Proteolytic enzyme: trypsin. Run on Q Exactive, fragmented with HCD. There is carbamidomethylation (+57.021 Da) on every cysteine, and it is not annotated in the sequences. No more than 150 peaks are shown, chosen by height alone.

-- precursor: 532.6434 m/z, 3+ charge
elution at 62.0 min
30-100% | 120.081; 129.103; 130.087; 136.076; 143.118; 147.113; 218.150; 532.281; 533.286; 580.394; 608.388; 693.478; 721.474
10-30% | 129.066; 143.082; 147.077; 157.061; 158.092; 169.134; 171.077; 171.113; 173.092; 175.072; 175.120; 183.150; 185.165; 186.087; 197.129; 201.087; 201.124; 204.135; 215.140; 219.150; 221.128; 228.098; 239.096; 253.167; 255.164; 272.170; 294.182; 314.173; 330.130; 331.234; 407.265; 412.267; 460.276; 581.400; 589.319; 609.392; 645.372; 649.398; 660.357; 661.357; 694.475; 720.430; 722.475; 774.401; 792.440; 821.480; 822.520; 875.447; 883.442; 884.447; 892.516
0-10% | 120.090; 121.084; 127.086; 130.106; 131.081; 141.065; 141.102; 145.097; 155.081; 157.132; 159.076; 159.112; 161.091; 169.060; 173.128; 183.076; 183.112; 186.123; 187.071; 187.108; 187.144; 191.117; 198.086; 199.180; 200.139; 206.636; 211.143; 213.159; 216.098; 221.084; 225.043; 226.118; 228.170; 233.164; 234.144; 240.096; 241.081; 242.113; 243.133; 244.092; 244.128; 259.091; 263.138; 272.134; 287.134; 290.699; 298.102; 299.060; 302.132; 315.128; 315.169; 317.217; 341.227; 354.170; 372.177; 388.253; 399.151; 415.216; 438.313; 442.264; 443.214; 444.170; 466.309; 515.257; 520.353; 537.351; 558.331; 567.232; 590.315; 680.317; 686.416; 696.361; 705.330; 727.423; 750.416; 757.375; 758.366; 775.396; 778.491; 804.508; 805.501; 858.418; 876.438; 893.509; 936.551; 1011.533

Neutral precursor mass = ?
First m/z − 1.00728, then × 3: 1594.908 Da.

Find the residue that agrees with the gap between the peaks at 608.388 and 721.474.
The distance between the peaks is 113.086, which fits the residue mass of leucine or isoleucine (L/I), 113.084.

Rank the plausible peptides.
- AAIRPVLTNAEELAK (0.99)

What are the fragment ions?
129.103 = y1-H2O | 608.388 = b6 | 147.113 = y1 | 580.394 = a6 | 130.087 = y1-NH3 | 721.474 = b7 | 693.478 = a7 | 218.150 = y2 | 660.357 = y6 | 412.267 = b4 | 609.392 = b6 13C | 774.401 = y7 | 331.234 = y3 | 143.082 = b2 | 589.319 = y5 | 460.276 = y4 | 694.475 = a7 13C | 314.173 = internal ELA | 722.475 = b7 13C | 581.400 = a6 13C | 661.357 = y6 13C | 822.520 = b8 | 875.447 = y8 | 330.130 = internal AEE | 201.124 = y2-NH3 | 255.164 = b5++ | 804.508 = b8-H2O | 315.128 = internal NAE | 444.170 = internal NAEE | 200.139 = y2-H2O | 805.501 = b8-NH3 | 757.375 = y7-NH3 | 130.106 = y1-H2O 13C | 372.177 = internal EEL | 858.418 = y8-NH3 | 442.264 = y4-H2O | 206.636 = b4++ | 287.134 = internal TNA | 228.170 = a3 | 341.227 = internal AIR | 443.214 = internal AEEL | 727.423 = y13++

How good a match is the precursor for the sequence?
Error in ppm: +2.6 (calculated m/z 532.6420).

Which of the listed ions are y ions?
y1, y2, y3, y4, y5, y6, y7, y8 and y13.

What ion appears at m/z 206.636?
The annotation at m/z 206.636 is b4++, which stands for the first 4 residues (AAIR), charge 2+.

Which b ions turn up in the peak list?
b2, b4, b5, b6, b7 and b8.